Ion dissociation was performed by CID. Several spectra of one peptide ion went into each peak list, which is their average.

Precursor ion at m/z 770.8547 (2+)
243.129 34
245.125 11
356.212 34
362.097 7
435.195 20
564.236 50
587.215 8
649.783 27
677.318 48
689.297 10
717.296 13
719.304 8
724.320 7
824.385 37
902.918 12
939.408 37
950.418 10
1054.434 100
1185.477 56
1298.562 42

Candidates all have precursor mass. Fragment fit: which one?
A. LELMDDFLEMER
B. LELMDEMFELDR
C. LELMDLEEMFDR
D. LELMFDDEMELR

A
How many b and y ions does each candidate match? 12 for A, 7 for B, 7 for C and 7 for D.

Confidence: confident
Peak identities:
| m/z | ion |
|---|---|
| 243.13 | b2 |
| 245.13 | int. LM |
| 356.21 | b3 |
| 362.10 | int. MDD |
| 435.20 | y3 |
| 564.24 | y4 |
| 649.78 | y10²⁺ |
| 677.32 | y5 |
| 689.30 | a6 |
| 717.30 | b6 |
| 824.39 | y6 |
| 939.41 | y7 |
| 1054.43 | y8 |
| 1185.48 | y9 |
| 1298.56 | y10 |